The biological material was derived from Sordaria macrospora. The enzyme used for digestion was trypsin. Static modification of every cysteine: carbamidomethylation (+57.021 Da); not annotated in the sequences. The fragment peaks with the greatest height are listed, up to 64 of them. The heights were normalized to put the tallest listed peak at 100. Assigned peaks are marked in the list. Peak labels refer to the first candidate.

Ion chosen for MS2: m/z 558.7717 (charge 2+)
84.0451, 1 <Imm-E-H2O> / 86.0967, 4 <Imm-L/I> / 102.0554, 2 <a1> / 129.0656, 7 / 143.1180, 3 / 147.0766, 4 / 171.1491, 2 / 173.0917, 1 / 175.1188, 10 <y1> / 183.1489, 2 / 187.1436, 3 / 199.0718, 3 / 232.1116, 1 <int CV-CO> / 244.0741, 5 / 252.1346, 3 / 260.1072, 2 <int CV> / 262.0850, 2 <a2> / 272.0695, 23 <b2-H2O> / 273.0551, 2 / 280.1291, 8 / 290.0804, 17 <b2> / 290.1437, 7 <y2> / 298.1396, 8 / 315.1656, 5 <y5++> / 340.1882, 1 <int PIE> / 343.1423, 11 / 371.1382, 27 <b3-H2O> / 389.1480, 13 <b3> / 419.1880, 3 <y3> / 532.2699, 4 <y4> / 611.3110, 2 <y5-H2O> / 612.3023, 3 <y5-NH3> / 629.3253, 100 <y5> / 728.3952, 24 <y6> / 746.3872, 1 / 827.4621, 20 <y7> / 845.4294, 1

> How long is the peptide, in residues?
Peptide length = 9 residues.

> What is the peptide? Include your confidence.
ECVVPIEDR (confidence 99%)

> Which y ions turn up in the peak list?
y1, y2, y3, y4, y5, y6 and y7.